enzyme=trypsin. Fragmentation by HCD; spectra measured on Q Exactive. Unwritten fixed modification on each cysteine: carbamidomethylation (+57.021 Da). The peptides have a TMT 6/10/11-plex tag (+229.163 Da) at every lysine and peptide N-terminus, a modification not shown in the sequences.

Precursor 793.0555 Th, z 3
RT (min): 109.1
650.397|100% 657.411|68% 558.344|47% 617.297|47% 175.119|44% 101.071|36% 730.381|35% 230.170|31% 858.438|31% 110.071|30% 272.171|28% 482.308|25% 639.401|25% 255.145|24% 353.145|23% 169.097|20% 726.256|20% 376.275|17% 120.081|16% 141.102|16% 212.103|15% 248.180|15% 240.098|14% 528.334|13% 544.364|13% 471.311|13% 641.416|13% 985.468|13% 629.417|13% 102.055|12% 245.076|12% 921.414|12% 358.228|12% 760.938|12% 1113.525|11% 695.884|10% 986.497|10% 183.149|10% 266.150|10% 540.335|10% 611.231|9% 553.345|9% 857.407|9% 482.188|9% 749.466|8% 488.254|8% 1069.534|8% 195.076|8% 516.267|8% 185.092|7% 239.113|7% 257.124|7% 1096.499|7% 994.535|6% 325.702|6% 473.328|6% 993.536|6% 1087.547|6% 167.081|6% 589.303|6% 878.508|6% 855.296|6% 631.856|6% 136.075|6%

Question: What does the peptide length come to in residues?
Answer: Peptide length = 17 residues.

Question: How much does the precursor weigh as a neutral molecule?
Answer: Neutral mass: 2376.145 Da; formula: (m/z − 1.00728) × 3.

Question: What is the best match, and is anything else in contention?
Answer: EEELQQTLQQEQNM(+15.99)LDR, confident, 99%

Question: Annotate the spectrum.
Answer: 175.119 = y1 | 921.414 = y7 | 488.254 = b2 | 617.297 = b3 | 730.381 = b4 | 858.438 = b5 | 986.497 = b6 | 1087.547 = b7 | 857.407 = y7-CH4SO | 985.468 = y8-CH4SO | 1113.525 = y9-CH4SO | 1069.534 = b7-H2O | 589.303 = a3 | 101.071 = imm. Q | 102.055 = imm. E | 230.170 = intact tag

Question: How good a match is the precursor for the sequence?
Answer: By calculation the m/z is 793.0549, which means an error of +0.7 ppm.

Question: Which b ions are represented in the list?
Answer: b2, b3, b4, b5, b6 and b7.

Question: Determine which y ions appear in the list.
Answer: y1 and y7.

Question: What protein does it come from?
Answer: Plectin (Plec, Q9QXS1), residues 2207 to 2223.